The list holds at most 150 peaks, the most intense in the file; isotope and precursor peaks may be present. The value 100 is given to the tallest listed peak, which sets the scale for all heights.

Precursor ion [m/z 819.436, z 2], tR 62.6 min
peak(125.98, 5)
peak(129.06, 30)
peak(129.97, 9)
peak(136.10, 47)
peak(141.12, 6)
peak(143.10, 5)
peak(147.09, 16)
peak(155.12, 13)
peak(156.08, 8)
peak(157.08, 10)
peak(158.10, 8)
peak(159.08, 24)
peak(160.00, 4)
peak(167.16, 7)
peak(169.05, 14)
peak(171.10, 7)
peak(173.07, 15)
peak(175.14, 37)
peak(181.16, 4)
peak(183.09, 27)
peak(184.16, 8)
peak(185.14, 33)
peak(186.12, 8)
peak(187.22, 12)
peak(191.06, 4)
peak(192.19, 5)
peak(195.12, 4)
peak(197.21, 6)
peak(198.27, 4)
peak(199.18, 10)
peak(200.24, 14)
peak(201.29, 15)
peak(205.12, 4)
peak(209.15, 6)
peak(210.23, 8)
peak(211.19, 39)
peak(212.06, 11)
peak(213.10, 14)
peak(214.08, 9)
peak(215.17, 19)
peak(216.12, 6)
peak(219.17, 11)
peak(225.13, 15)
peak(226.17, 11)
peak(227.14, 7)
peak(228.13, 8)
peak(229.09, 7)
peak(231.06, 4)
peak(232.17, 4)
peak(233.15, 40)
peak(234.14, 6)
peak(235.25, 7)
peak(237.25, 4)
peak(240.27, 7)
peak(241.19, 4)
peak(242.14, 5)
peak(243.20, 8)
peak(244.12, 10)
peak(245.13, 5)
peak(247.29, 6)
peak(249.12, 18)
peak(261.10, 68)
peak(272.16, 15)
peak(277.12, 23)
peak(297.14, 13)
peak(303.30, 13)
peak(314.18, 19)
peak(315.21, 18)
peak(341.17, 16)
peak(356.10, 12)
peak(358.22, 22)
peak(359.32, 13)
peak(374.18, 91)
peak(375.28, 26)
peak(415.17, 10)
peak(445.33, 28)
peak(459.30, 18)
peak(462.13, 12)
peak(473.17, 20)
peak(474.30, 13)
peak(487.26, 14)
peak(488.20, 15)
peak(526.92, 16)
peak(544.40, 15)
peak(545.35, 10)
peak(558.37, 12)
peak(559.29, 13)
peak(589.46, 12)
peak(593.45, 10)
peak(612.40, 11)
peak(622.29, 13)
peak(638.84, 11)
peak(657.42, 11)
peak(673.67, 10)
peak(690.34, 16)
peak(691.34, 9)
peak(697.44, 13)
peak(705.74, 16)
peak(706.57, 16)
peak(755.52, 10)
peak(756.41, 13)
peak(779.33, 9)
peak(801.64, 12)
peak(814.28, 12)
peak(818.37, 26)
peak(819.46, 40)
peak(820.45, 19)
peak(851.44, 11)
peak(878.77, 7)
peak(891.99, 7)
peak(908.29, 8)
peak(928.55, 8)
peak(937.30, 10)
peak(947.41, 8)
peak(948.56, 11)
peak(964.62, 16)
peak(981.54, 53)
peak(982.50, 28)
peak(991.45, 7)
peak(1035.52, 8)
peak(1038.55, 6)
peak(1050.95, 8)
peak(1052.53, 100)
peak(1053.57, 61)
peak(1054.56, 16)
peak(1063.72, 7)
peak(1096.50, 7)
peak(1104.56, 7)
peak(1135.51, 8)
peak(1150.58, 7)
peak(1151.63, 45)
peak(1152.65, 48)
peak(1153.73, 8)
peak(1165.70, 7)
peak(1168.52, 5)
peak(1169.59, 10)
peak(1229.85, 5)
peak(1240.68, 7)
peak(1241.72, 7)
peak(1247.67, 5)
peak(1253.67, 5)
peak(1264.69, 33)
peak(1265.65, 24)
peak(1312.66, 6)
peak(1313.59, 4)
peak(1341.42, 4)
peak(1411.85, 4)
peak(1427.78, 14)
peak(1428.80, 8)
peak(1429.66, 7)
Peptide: IPYLVAYQNNSTVR (secure)
PTMs: none | Elemental formula: C74H116N20O22 | Matched intensity: 35% | Bond coverage: 8 of 13 | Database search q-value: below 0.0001 | From protein: Alpha/beta hydrolase fold protein (MSMEI_2029, I7FAC0) | Protein positions: 16-29 | Protein's organism: Mycolicibacterium smegmatis | Residues the ladder does not order: I1-P2, Y7-Q8, N9-S11, T12-V13
Fragment assignments:
| m/z | ion |
|---|---|
| 136.10 | imm Y |
| 175.14 | y1 |
| 183.09 | a2 |
| 211.19 | b2 |
| 358.22 | y3-NH3 |
| 374.18 | b3 |
| 375.28 | y3 |
| 459.30 | a4 |
| 487.26 | b4 |
| 526.92 | y9^2+ |
| 558.37 | a5 or y5-H2O |
| 559.29 | y5-NH3 |
| 657.42 | b6 |
| 690.34 | y6 |
| 948.56 | b8 |
| 981.54 | y8 |
| 982.50 | y8 iso1 |
| 1035.52 | y9-NH3 |
| 1052.53 | y9 |
| 1053.57 | y9 iso1 |
| 1151.63 | y10 |
| 1247.67 | y11-NH3 |
| 1264.69 | y11 |
| 1265.65 | y11 iso1 |
| 1427.78 | y12 |
| 1428.80 | y12 iso1 |

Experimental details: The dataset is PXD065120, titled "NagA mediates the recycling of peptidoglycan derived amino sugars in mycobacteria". The sample was prepared from Mycolicibacterium smegmatis. Conditions of this sample: material: whole cells; medium: Middlebrook 7H9; time: mid-exponential phase (OD600 0.8); genotype: wild type. Proteins were digested with trypsin. Recorded on Orbitrap Fusion. Low-resolution MS/MS; allow 0.5 m/z on fragment masses.